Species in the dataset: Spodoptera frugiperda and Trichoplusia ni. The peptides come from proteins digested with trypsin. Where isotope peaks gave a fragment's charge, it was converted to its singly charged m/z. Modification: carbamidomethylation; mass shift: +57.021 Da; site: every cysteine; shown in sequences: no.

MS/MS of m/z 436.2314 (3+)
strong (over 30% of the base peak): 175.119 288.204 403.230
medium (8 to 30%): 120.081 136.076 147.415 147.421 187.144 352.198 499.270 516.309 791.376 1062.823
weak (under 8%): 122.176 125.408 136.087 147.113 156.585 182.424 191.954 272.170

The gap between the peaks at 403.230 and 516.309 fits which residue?
A residue mass of 113.084, that of leucine or isoleucine (L/I), matches the observed gap of 113.079.

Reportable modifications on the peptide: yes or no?
No modification to report.

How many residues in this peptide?
The peptide has 10 residues.

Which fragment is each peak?
y_2 (288.204), y_3 (403.230), y_1 (175.119), b_3 (352.198), imm. Y (136.076), y_4 (516.309), imm. F (120.081), b_4 (499.270), a_2 (187.144), b_6 (791.376)

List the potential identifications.
1. TIHFYELDIR [very high, 99%]

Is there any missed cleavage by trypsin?
Zero.